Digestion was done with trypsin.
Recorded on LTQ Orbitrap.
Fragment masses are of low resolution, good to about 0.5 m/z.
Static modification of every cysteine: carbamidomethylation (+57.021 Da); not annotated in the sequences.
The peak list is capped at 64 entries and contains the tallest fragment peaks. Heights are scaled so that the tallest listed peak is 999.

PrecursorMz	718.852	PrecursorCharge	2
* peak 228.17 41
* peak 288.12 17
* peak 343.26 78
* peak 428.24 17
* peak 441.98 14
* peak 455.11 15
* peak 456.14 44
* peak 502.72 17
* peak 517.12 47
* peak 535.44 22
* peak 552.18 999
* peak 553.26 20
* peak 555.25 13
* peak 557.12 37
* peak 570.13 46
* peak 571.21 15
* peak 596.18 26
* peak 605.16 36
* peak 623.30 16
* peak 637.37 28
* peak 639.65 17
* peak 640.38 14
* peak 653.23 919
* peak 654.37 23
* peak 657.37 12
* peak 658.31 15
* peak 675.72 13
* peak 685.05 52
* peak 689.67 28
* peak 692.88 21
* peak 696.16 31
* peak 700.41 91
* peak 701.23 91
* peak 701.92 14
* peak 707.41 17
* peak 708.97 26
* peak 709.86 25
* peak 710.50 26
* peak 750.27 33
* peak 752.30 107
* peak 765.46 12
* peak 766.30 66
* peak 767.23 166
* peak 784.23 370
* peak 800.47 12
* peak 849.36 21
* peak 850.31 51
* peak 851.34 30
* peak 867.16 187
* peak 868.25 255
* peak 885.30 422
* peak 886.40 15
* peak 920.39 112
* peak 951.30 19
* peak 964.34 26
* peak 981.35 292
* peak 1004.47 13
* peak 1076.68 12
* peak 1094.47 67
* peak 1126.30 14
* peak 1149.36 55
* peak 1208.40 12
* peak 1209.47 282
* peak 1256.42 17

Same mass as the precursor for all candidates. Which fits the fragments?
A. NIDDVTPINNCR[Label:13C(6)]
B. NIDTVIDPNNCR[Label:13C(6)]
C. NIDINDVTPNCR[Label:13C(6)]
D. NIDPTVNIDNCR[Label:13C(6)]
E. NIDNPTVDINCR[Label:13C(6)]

Which one? C, NIDINDVTPNCR[Label:13C(6)]. Count the b and y ions that match: 10 for A, 8 for B, 17 for C, 10 for D and 8 for E.

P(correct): 0.99
Annotated peaks: b2+ = 228.17 | y3+ = 455.11 | b4+ = 456.14 | y4+ = 552.18 | b5+ = 570.13 | b5+ M+1 = 571.21 | y10-H2O++ = 596.18 | y10++ = 605.16 | y5+ = 653.23 | y5+ M+1 = 654.37 | y6+ = 752.30 | b7-H2O+ = 766.30 | b7-NH3+ = 767.23 | b7+ = 784.23 | y7-H2O+ = 849.36 | y7-NH3+ = 850.31 | y7-NH3+ M+1 = 851.34 | y7+ or b8-H2O+ = 867.16 | b8-NH3+ = 868.25 | b8+ = 885.30 | b8+ M+1 = 886.40 | y8+ = 981.35 | y9+ = 1094.47 | y10+ = 1209.47